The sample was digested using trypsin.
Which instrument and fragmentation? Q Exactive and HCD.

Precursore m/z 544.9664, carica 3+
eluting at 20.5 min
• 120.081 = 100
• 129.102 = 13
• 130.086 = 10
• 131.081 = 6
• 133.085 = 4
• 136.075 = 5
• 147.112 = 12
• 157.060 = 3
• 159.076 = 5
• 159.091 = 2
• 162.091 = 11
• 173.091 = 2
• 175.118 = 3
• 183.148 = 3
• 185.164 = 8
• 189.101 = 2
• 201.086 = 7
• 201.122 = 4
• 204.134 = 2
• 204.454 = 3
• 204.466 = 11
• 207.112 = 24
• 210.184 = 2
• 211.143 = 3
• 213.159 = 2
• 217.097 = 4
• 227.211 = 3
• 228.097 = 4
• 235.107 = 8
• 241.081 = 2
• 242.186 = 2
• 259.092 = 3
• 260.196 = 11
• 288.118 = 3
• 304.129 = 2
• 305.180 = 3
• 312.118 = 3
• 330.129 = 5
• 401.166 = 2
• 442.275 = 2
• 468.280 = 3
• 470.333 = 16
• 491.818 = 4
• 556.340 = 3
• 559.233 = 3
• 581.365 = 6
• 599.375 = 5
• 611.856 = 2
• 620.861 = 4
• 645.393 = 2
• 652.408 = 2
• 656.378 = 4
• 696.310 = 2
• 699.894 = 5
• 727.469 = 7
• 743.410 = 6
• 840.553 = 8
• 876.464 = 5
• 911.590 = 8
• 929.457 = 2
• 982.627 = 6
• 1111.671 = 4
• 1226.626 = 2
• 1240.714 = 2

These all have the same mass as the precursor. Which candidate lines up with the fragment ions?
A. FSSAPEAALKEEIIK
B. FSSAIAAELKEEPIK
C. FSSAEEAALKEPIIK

Candidate C.

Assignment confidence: 0.99
What each peak is: Imm-F 120.081, a2 207.112, y4 470.333, y1-H2O 129.102, y1 147.112, y2 260.196, y1-NH3 130.086, b2 235.107, y8 911.590, y7 840.553, y6 727.469, internal AE 201.086, y5-H2O 581.365, y9 982.627, internal SA-CO 131.081, y14²⁺ 743.410, y13²⁺ 699.894, y5 599.375, internal AEE 330.129, internal SA 159.076, y11²⁺ 620.861, y9²⁺ 491.818, y10 1111.671, b2-H2O 217.097, y12²⁺ 656.378, internal SAE 288.118, internal EE 259.092, internal LKEP 468.280, internal PI-CO 183.148, internal PI 211.143, internal AEE-H2O 312.118, y10²⁺ 556.340, y2-H2O 242.186, internal AEEA 401.166, b3-H2O 304.129, y11-H2O²⁺ 611.856, y11 1240.714, internal AE-CO 173.091, internal EE-H2O 241.081